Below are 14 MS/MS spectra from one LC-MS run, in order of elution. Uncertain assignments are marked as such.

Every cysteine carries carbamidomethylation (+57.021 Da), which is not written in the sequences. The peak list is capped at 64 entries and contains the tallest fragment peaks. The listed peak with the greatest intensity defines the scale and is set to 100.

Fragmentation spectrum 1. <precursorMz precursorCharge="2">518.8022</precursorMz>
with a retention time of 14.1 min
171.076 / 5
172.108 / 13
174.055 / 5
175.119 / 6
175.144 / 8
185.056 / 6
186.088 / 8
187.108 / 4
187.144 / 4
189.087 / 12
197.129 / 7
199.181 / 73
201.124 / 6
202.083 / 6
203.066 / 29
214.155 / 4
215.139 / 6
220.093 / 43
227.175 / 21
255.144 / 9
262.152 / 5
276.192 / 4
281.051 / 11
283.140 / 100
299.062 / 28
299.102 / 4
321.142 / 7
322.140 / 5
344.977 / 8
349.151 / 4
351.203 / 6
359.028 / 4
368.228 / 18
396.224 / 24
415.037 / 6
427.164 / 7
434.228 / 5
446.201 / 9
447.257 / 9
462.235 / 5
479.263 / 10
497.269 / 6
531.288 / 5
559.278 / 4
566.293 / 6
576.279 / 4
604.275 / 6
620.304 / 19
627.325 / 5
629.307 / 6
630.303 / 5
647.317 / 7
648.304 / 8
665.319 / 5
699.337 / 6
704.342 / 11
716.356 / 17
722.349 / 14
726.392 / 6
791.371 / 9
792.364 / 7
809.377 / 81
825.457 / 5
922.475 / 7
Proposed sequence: LPVVLHDSR as its M+1 isotope (more likely than not)
Measured neutral mass: 1035.590 Da (M+1 peak)
Matched peaks:
mz,ion
175.119,y_1
262.152,y_2
627.325,y_5
726.392,y_6
825.457,y_7

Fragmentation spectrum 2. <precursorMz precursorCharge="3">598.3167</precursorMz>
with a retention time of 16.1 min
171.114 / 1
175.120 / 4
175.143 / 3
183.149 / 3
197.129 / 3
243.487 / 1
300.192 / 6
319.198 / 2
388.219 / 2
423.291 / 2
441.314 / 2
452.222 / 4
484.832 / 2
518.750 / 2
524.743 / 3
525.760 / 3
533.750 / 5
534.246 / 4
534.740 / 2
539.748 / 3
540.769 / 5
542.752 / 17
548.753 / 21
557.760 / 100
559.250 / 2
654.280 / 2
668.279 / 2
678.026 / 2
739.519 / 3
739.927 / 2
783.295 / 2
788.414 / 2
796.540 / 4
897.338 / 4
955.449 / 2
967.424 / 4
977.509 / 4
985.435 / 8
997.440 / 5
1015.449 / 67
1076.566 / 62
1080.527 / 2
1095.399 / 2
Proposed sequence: HNEETGDNVGPLIIKR as its M+1 isotope (more likely than not)
Measured neutral mass: 1791.928 Da (M+1 peak)
Matched peaks:
mz,ion
175.120,y_1
668.279,b_6
739.519,y_6
783.295,b_7
796.540,y_7
897.338,b_8

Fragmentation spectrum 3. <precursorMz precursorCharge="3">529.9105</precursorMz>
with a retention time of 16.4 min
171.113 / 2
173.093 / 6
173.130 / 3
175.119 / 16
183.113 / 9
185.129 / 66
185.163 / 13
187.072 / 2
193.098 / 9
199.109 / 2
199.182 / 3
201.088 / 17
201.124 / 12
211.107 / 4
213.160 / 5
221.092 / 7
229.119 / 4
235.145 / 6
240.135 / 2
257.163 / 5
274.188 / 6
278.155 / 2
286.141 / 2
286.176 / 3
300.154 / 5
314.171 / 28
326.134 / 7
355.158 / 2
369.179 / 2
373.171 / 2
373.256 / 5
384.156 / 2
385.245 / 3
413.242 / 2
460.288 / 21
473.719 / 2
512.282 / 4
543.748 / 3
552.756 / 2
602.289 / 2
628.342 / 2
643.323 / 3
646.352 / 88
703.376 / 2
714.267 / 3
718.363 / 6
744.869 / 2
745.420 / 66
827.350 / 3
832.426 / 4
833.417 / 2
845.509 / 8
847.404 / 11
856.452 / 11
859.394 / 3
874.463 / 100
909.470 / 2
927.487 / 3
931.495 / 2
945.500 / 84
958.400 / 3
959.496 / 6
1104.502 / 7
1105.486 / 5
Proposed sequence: YGYVGTSSEHDLMK as its M+1 isotope (highly likely)
Matched intensity: 6% | From protein: Fascin-3 isoform X1 (FSCN3, A0A8U0MH76) | Measured neutral mass: 1586.710 Da (M+1 peak)
Matched peaks:
mz,ion
193.098,a_2
221.092,b_2
278.155,y_2
384.156,b_3
473.719,y_8(2+)
543.748,y_10-H2O(2+)
552.756,y_10(2+)
602.289,y_11(2+)
643.323,y_5
859.394,y_7
1104.502,y_10

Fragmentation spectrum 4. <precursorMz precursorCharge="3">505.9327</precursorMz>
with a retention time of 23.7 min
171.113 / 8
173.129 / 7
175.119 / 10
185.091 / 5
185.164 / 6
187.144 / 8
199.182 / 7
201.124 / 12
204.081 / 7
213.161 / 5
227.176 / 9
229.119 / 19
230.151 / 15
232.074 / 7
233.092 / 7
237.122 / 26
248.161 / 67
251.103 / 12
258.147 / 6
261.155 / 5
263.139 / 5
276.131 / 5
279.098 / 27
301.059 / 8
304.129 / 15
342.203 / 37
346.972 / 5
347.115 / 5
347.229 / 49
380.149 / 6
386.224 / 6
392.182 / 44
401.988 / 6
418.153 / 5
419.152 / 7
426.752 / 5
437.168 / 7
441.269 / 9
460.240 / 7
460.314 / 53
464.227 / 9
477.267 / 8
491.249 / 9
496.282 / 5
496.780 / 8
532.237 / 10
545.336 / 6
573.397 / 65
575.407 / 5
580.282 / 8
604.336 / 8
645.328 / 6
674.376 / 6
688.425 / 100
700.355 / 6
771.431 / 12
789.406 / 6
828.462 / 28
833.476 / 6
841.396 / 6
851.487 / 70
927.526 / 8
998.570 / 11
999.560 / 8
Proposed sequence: VAWCAVGPEELRK as its M+1 isotope (more likely than not)
Measured neutral mass: 1514.776 Da (M+1 peak)
Matched peaks:
mz,ion
171.113,b_2
386.224,y_6(2+)
545.336,y_4
674.376,y_5
771.431,y_6
828.462,y_7
841.396,b_8
927.526,y_8
998.570,y_9

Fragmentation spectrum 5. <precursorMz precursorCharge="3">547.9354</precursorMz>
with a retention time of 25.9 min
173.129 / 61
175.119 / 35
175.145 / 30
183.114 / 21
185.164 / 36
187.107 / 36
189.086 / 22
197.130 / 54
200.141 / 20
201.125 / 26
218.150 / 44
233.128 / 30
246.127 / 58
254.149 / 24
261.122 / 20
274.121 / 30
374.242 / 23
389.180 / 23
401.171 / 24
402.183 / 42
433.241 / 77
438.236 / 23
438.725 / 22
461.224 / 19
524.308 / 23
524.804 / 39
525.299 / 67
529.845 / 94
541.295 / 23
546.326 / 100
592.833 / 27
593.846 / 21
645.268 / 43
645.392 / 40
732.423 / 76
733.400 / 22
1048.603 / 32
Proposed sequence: CLQNETYSVLSQAK as its M+1 isotope (almost certain)
Matched intensity: 40% | Measured neutral mass: 1640.784 Da (M+1 peak)
Matched peaks:
mz,ion
200.141,y_2-H2O
201.125,y_2-NH3
218.150,y_2
246.127,a_2
274.121,b_2
402.183,b_3
433.241,y_4
546.326,y_5
645.268,b_5
645.392,y_6
732.423,y_7

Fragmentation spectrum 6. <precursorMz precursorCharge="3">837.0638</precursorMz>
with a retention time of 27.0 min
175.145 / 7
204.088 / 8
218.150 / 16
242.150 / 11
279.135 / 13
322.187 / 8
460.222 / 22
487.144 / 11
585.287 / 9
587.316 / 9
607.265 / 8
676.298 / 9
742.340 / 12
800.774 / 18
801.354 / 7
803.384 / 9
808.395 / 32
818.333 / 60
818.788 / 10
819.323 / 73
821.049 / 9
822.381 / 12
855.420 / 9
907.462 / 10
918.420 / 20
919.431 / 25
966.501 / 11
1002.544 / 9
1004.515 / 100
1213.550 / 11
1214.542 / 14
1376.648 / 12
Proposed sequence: KYYSAEIQDDYQPVTQQEFR as its M+1 isotope (highly likely)
Matched intensity: 33% | From protein: Polycystin-2-like protein 2 (PKD2L2, A0A8U0SS07) | Measured neutral mass: 2508.170 Da (M+1 peak)
Matched peaks:
mz,ion
322.187,y_2
607.265,b_10(2+)
742.340,b_6
801.354,b_13(2+)
808.395,y_6
855.420,b_7
907.462,y_7
1004.515,y_8
1213.550,b_10

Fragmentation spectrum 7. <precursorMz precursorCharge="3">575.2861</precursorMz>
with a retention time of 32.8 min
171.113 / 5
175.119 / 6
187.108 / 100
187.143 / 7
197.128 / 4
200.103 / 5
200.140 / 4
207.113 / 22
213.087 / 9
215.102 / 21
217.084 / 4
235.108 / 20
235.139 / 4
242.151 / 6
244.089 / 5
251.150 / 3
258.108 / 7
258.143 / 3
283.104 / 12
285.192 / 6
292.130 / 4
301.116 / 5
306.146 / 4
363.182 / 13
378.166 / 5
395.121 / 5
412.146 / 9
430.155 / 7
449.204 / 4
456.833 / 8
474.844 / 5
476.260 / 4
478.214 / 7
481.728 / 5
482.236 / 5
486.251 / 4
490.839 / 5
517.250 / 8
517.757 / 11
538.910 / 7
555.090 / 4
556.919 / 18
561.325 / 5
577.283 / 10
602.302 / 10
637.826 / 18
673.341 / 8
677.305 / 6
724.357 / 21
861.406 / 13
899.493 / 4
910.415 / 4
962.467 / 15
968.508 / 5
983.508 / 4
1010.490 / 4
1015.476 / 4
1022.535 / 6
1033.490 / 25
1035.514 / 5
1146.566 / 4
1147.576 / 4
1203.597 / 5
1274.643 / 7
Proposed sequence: DVYAAGIATHFVDSEK as its M+1 isotope (almost certain)
Matched intensity: 66% | Measured neutral mass: 1722.836 Da (M+1 peak)
Matched peaks:
mz,ion
171.113,int GI
187.108,a_2
200.103,int AAG
207.113,int YA-CO
215.102,b_2
235.108,int YA
242.151,int AGI
258.143,y_2-H2O
306.146,int YAA
363.182,y_3
378.166,b_3
449.204,b_4
478.214,y_4
481.728,y_8(2+)
517.250,y_9(2+)
517.757,y_9(2+)+i
577.283,y_5
602.302,y_11(2+)
637.826,y_12(2+)
673.341,y_13(2+)
724.357,y_6
861.406,y_7
962.467,y_8
1015.476,y_9-H2O
1033.490,y_9
1146.566,b_11
1147.576,b_11+i
1203.597,y_11
1274.643,y_12

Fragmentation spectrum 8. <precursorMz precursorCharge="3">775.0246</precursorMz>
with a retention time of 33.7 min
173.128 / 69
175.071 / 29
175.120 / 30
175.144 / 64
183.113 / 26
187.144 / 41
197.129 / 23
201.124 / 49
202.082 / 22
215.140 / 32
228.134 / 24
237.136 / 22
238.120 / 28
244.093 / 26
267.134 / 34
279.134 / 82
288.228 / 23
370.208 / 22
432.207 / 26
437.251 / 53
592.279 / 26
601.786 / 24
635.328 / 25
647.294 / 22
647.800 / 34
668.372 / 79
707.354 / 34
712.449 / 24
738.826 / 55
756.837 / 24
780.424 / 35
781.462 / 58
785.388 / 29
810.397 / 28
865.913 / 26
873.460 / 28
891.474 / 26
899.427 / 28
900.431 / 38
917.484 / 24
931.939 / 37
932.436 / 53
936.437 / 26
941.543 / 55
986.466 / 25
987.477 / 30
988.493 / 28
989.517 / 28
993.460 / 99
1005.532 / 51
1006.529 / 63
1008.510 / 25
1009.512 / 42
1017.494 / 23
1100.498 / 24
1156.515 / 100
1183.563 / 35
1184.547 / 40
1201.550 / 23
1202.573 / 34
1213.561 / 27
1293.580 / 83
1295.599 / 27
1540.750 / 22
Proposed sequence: SSDGIDQINVHYGGVMNLCSR as its M+1 isotope (highly likely)
Matched intensity: 25% | Measured neutral mass: 2322.052 Da (M+1 peak)
Matched peaks:
mz,ion
175.071,b_2
175.120,y_1
647.294,y_11(2+)
647.800,y_11(2+)+i
810.397,y_14(2+)
865.913,y_15-NH3(2+)
931.939,y_16(2+)
932.436,y_16(2+)+i
936.437,y_8
988.493,y_17(2+)
993.460,y_9
1156.515,y_10
1293.580,y_11

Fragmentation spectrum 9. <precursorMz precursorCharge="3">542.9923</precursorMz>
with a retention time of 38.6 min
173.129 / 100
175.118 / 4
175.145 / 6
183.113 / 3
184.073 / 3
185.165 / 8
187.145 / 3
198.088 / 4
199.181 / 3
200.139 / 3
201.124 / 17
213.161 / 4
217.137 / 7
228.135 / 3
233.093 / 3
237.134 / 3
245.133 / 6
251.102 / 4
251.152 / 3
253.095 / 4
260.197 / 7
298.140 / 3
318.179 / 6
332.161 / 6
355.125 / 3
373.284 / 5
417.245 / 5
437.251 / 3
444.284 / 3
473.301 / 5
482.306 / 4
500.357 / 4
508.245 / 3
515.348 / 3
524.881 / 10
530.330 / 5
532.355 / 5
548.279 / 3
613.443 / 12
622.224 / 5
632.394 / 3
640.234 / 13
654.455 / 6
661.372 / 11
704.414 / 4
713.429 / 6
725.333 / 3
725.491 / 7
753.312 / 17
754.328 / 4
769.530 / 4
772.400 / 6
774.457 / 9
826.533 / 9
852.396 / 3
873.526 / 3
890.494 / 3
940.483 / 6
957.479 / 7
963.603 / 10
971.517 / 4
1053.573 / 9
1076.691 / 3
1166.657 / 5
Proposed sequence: TVYSVLHTAPAILLK as its M+1 isotope (almost certain)
Matched intensity: 49% | Measured neutral mass: 1625.955 Da (M+1 peak)
Matched peaks:
mz,ion
173.129,a_2
183.113,b_2-H2O
185.165,int VL-CO
187.145,y_3(2+)
201.124,b_2
213.161,int VL
233.093,int YS-H2O
251.102,int YS
251.152,int LH
260.197,y_2
373.284,y_3
437.251,int SVLH
473.301,y_9-H2O(2+)
482.306,y_9(2+)
530.330,y_10-NH3(2+)
654.455,y_6
704.414,y_13-H2O(2+)
713.429,y_13(2+)
725.491,y_7
826.533,y_8
963.603,y_9
1076.691,y_10

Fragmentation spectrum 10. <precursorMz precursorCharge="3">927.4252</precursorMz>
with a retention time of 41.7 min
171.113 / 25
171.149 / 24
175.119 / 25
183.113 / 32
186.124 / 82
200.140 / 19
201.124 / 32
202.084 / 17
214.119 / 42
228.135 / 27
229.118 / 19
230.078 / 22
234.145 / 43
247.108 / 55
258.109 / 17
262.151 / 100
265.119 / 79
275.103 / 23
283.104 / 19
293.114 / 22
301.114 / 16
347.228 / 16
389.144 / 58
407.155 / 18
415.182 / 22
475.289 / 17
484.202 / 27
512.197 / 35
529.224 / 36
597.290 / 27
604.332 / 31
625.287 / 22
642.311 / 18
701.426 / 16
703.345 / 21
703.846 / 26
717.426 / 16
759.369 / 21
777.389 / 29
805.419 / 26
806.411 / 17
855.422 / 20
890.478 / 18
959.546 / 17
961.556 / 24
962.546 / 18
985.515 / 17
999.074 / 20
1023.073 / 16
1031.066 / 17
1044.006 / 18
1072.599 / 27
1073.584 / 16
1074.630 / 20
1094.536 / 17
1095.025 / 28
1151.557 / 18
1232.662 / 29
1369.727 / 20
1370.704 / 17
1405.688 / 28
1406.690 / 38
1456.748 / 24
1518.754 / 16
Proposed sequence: EYNANTCDQNLSHCLELIEQISK as its M+1 isotope (highly likely)
Matched intensity: 27% | From protein: Mitochondria-eating protein (SPATA18, M3Y2V6) | Measured neutral mass: 2779.254 Da (M+1 peak)
Matched peaks:
mz,ion
234.145,y_2
265.119,a_2
275.103,b_2-H2O
293.114,b_2
347.228,y_3
389.144,b_3-H2O
407.155,b_3
475.289,y_4
604.332,y_5
717.426,y_6
959.546,y_8
1044.006,y_17(2+)
1094.536,y_18(2+)
1151.557,y_19(2+)
1232.662,y_10
1369.727,y_11
1456.748,y_12

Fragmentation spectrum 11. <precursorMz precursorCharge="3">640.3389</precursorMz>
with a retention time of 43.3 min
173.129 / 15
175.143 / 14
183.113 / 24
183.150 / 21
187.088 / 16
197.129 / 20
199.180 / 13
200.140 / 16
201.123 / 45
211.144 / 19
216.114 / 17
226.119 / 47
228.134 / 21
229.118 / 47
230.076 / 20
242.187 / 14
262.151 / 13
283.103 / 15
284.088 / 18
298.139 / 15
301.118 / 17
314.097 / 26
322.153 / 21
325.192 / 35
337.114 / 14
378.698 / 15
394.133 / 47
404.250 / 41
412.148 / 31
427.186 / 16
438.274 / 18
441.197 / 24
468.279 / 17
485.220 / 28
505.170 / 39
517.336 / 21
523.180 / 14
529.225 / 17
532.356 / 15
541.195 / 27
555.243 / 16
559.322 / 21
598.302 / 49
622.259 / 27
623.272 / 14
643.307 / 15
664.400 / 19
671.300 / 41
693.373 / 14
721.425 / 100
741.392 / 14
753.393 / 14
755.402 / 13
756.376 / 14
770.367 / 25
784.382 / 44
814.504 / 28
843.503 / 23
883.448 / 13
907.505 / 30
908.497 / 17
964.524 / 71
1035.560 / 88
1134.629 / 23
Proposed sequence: IPQVCWVAGWGFLKEK as its M+1 isotope (almost certain)
Matched intensity: 41% | From protein: Acrosin (ACR, M3XRX2) | Measured neutral mass: 1917.995 Da (M+1 peak)
Matched peaks:
mz,ion
183.150,a_2
211.144,b_2
228.134,int VAG
404.250,y_3
438.274,b_4
485.220,int PQVC
517.336,y_4
598.302,b_5
664.400,y_5
671.300,int PQVCW
721.425,y_6
770.367,int PQVCWV
784.382,b_6
883.448,b_7
907.505,y_7
964.524,y_8
1035.560,y_9
1134.629,y_10

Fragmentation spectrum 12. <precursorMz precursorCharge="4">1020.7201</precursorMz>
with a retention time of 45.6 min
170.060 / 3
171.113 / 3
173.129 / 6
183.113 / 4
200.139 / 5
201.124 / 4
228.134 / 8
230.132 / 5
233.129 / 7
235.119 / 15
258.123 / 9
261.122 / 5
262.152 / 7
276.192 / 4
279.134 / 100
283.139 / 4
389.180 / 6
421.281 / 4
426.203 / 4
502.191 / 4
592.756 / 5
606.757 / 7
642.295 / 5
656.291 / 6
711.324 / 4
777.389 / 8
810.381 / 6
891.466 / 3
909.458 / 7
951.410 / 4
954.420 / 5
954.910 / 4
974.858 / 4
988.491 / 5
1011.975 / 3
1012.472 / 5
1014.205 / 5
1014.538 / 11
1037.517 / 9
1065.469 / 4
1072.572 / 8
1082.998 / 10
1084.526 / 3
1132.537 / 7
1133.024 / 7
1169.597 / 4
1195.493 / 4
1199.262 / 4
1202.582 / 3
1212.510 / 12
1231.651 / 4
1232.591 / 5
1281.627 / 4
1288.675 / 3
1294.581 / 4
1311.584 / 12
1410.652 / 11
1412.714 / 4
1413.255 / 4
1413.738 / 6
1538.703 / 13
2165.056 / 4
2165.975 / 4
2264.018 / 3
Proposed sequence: WAEDPHSQGGFVVQPPLLWHEDKDEGPDYDWAVPY (about even)
Measured neutral mass: 4078.851 Da
Matched peaks:
mz,ion
171.113,int AV
200.139,int VQ-CO
228.134,int VQ
230.132,a_2
235.119,int PH
258.123,b_2
261.122,y_2-H2O
279.134,y_2
421.281,int PPLL
502.191,b_4
606.757,b_11(2+)
656.291,b_12(2+)
951.410,b_8
1132.537,b_20-H2O(2+)
1195.493,b_11-NH3
1212.510,b_11
1311.584,b_12
1410.652,b_13
1538.703,b_14

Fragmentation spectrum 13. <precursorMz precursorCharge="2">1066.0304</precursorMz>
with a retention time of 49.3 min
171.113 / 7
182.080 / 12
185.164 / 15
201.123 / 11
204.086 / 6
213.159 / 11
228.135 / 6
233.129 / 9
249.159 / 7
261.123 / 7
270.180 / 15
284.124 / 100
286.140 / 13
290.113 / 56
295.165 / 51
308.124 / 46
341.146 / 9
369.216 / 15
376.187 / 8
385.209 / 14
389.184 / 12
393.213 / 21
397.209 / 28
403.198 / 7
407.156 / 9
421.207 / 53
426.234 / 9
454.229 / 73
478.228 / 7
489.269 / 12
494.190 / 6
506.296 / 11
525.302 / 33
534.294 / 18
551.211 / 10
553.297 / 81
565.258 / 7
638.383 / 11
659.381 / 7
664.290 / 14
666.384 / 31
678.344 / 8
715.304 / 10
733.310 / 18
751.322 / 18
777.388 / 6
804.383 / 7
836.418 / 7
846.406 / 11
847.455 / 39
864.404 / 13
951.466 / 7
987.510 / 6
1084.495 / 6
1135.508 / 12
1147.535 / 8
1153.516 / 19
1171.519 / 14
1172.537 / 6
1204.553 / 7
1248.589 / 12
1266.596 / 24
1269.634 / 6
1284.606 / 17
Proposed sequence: GSYIIGSSGFDSIPADLGVIY (highly likely)
Matched intensity: 65% | Measured neutral mass: 2130.046 Da | Cleavage: one end was not made by the enzyme
Matched peaks:
mz,ion
182.080,y_1
270.180,int LGV
284.124,int PAD
286.140,int DLG
290.113,b_3-H2O
295.165,y_2
308.124,b_3
385.209,int DLGV
393.213,a_4
397.209,int IPAD
403.198,b_4-H2O
407.156,int SGFD
421.207,b_4
454.229,int PADLG
506.296,a_5
534.294,b_5
553.297,int PADLGV
678.344,b_7
804.383,b_9-H2O
847.455,y_8
951.466,b_10-H2O
1084.495,b_11
1153.516,b_12-H2O
1171.519,b_12
1266.596,b_13-H2O
1284.606,b_13

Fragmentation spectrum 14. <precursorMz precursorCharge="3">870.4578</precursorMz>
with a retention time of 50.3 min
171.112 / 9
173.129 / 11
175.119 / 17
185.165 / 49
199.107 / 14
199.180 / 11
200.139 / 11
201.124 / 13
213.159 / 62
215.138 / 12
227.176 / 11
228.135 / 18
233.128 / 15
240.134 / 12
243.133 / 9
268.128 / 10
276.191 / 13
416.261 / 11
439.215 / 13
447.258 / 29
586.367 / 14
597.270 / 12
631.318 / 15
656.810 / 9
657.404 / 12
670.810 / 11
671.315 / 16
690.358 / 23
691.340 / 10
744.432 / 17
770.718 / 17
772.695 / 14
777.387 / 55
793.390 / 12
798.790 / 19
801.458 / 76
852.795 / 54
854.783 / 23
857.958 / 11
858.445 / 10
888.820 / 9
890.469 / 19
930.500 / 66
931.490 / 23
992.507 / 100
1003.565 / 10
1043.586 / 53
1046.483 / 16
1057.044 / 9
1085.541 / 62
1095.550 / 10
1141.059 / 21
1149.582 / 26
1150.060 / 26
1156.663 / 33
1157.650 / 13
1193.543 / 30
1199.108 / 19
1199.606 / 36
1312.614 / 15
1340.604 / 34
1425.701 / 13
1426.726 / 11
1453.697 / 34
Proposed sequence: IVVQGEPGDEFFIILEGSAAVLQR with a sodium ion in place of a proton (+21.982 Da); the site is not settled (highly likely)
From protein: cAMP-dependent protein kinase type I-alpha regulatory subunit (PRKAR1A, M3YSY1) | Measured neutral mass: 2608.352 Da
Matched peaks:
mz,ion
171.112,int AV
175.119,y_1
185.165,a_2
199.180,int II-CO
200.139,int VQ-CO
213.159,b_2
215.138,int LE-CO
227.176,int II
228.135,int VQ
243.133,int LE
416.261,y_3
586.367,y_5
657.404,y_6
744.432,y_7
801.458,y_8
857.958,y_15(2+)
930.500,y_9
992.507,y_18(2+)
1043.586,y_10
1046.483,b_10
1057.044,y_19(2+)
1085.541,y_20(2+)
1141.059,y_21-NH3(2+)
1149.582,y_21(2+)
1156.663,y_11
1193.543,b_11
1199.108,y_22(2+)
1199.606,y_22(2+)+i
1312.614,a_12
1340.604,b_12
1425.701,a_13
1453.697,b_13

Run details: The sample originates from Mustela nigripes. Semen from wild and captive black-footed ferrets kept on different diets (wild prairie dog diet, control horsemeat diet, vitamin E supplemented diet, carcass diet) was profiled by proteomics and transcriptomics to explore links between diet, captivity and fertility. For proteomics, semen from animals of the same diet group was pooled because protein amounts were small. Conditions of this sample: material: semen (pooled by diet group); method: C18 nanoLC 60 min, Orbitrap Exploris 480, data-dependent acquisition. For digestion, trypsin was used.